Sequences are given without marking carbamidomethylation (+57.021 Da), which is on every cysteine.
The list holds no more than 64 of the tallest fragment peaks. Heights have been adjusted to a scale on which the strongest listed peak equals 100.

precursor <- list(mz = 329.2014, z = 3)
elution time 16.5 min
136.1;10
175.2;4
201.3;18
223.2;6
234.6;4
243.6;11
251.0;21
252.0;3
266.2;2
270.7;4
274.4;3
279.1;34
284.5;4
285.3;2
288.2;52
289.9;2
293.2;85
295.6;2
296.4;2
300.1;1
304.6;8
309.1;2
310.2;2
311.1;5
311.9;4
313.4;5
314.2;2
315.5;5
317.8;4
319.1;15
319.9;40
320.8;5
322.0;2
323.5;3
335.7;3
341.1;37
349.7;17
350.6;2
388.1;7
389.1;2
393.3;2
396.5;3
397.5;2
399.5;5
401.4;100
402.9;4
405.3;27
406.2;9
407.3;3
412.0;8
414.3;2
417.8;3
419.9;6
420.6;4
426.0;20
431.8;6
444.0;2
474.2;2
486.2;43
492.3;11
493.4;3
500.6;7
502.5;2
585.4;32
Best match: RQSNVILR
Confidence: 99%
Theoretical neutral mass: 984.5829 Da
Matched intensity: 52%
Bonds covered: 4 of 7
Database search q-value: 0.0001
Fragment annotation:
175.2 → y1
201.3 → y3++
243.6 → b4++
251.0 → y4++
288.2 → y2
293.2 → b5++
349.7 → b6++
401.4 → y3
486.2 → b4
500.6 → y4
585.4 → b5

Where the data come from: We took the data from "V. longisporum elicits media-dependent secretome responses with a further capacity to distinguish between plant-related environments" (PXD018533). The sample under study is from Verticillium longisporum. Experimental condition: strain: Vl43; material: culture supernatant (exoproteome); medium: simulated xylem medium; time: 4 days in test medium after 4 days pre-culture. The digest was prepared with trypsin. Setup: LTQ Orbitrap Velos, CID. Fragment tolerance: 0.5 m/z.